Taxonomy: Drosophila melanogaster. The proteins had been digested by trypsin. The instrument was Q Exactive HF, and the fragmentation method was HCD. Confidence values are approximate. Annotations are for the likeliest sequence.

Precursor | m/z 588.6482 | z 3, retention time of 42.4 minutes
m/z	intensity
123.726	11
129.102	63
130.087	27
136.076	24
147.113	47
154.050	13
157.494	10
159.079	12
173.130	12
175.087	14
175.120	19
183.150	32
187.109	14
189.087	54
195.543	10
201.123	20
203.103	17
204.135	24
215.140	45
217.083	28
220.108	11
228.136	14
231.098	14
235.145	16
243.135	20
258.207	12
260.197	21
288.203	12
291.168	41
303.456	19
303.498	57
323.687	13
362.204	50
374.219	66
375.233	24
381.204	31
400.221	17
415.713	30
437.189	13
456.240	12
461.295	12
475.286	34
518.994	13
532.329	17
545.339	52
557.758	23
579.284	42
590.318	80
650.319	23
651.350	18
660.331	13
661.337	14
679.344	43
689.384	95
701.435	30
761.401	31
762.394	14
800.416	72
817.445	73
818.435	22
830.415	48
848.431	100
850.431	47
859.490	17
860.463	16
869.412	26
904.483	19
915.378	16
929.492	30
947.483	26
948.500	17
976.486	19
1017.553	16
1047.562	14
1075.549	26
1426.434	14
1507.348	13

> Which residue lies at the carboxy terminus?
Lysine (K)

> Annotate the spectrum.
147.11: y_1
204.14: y_2
291.17: y_3
362.20: y_4
475.29: y_5
590.32: y_6
689.38: y_7
817.45: y_8
461.30: b_4
532.33: b_5
323.69: b_6^2
761.40: b_7
381.20: b_7^2
848.43: b_8
947.48: b_9
1075.55: b_10
129.10: y_1-H2O
130.09: y_1-NH3
187.11: y_2-NH3
800.42: y_8-NH3
400.22: y_8-H2O^2
830.42: b_8-H2O
415.71: b_8-H2O^2
929.49: b_9-H2O
183.15: a_2
1047.56: a_10
159.08: int(AS)
228.14: int(VQ)

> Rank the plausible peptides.
PLIHANDSVQVDIASGK
Match confidence: near certain

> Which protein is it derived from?
Small ribosomal subunit protein eS4 (RpS4, P41042), residues 152 to 168.